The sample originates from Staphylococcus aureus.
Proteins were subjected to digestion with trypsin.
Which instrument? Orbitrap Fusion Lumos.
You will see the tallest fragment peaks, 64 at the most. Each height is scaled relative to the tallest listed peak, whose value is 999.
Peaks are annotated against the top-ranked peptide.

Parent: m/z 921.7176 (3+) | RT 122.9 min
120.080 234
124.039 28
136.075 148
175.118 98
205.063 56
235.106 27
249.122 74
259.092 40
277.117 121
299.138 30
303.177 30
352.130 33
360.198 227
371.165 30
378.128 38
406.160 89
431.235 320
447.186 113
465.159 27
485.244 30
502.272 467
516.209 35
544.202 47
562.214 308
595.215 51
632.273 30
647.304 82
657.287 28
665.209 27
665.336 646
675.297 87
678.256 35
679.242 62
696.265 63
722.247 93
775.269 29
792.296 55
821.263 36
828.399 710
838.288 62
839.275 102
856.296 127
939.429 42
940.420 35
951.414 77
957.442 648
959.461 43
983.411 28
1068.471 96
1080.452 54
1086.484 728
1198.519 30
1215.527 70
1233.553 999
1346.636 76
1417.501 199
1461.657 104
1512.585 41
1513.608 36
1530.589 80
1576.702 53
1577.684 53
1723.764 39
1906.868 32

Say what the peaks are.
175.118 → y1+
303.177 → y2+
360.198 → y3+
431.235 → y4+
502.272 → y5+
665.336 → y6+
828.399 → y7+
957.442 → y8+
1086.484 → y9+
1233.553 → y10+
1346.636 → y11+
1461.657 → y12+
1576.702 → y13+
1723.764 → y14+
205.063 → b2+
352.130 → b3+
595.215 → b5+
696.265 → b6+
856.296 → b7+
1417.501 → b12+
1530.589 → b13+
485.244 → y5-NH3+
939.429 → y8-H2O+
940.420 → y8-NH3+
1068.471 → y9-H2O+
678.256 → b6-H2O+
679.242 → b6-NH3+
792.296 → b7-CH4SO+
838.288 → b7-H2O+
839.275 → b7-NH3+
1512.585 → b13-H2O+
235.106 → SF internal
249.122 → FE-CO internal
259.092 → EE internal
277.117 → FE internal
378.128 → FDD internal
406.160 → FEE internal
447.186 → PSFD internal
465.159 → SFDD internal
562.214 → PSFDD internal
675.297 → PSFDDI internal
120.080 → F immonium
136.075 → Y immonium

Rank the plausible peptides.
GM(ox)FNETC(cam)PSFDDIFEEYYAAGQR
ID confidence: 0.99
Runners-up: none found